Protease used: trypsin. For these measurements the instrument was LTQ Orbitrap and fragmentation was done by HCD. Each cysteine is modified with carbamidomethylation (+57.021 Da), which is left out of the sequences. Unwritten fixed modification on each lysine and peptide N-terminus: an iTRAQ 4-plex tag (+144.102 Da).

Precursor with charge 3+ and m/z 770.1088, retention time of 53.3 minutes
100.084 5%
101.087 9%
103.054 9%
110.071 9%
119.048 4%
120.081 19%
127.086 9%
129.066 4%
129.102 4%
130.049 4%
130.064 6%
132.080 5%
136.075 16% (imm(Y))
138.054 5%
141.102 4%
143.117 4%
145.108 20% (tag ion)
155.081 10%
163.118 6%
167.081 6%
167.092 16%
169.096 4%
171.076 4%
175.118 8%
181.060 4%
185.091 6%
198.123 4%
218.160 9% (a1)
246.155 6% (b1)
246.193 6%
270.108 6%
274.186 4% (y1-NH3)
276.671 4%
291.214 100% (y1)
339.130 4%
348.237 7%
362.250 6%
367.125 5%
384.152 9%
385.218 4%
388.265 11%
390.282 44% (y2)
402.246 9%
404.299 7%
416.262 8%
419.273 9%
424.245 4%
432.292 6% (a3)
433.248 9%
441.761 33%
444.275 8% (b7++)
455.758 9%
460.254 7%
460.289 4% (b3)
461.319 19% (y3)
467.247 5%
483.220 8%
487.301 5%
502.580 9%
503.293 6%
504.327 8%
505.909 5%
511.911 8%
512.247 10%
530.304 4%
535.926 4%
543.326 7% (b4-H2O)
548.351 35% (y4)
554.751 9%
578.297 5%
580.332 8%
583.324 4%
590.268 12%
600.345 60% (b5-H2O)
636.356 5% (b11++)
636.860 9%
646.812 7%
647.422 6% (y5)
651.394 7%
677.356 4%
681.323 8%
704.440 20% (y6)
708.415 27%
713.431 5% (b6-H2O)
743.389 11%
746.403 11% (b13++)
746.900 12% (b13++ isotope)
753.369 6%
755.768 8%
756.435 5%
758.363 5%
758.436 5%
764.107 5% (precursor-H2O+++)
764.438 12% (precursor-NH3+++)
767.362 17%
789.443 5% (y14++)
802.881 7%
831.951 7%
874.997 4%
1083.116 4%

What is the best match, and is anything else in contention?
1. TTLTGLRPGTEYGIGVSAVK (prob. 99%)

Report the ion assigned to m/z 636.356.
m/z 636.356 = b11++; the first 11 residues (TTLTGLRPGTE), charge 2+.

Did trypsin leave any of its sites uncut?
None present.